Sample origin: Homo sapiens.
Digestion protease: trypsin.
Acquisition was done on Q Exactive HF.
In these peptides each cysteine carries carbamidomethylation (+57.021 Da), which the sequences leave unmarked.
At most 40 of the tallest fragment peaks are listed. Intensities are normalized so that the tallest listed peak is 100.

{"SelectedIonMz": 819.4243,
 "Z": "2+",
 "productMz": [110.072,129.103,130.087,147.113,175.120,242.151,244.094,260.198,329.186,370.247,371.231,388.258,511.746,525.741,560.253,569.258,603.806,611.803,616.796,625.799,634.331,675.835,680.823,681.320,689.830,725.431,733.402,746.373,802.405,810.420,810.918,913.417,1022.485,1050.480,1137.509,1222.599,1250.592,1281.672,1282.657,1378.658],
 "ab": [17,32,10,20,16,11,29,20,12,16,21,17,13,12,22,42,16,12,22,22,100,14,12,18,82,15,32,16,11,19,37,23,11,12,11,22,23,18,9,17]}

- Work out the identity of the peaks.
  147.11 [y1 +K], 260.20 [y2 +I], 388.26 [y3 +Q], 725.43 [y6 +HSI], 1281.67 [y11], 733.40 [y13^2+ +AI], 244.09 [b3 +GDA], 913.42 [b9], 1050.48 [b10 +H], 525.74 [b10^2+], 1137.51 [b11 +S], 569.26 [b11^2+], 1250.59 [b12 +I], 625.80 [b12^2+], 1378.66 [b13 +Q], 689.83 [b13^2+], 746.37 [b14^2+ +I], 129.10 [y1-H2O], 130.09 [y1-NH3], 370.25 [y3-H2O], 371.23 [y3-NH3], 560.25 [b11-H2O^2+], 616.80 [b12-H2O^2+], 680.82 [b13-H2O^2+], 681.32 [b13-NH3^2+], 1022.49 [a10], 1222.60 [a12], 810.42 [parent-H2O^2+], 810.92 [parent-NH3^2+], 242.15 [int IQ], 329.19 [int SIQ], 110.07 [Imm-H]

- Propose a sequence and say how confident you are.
  #1 GDAINNGRDHSIQIK (99%)

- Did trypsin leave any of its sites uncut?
  The number of missed sites is 1: after R8.

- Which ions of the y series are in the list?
  y1, y2, y3, y6, y11 and y13.

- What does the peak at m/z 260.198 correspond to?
  m/z 260.198 is labelled y2, which refers to the last 2 residues (IK), charge 1+.

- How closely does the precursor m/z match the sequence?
  Theoretical m/z = 819.4213, thus error = +3.6 ppm.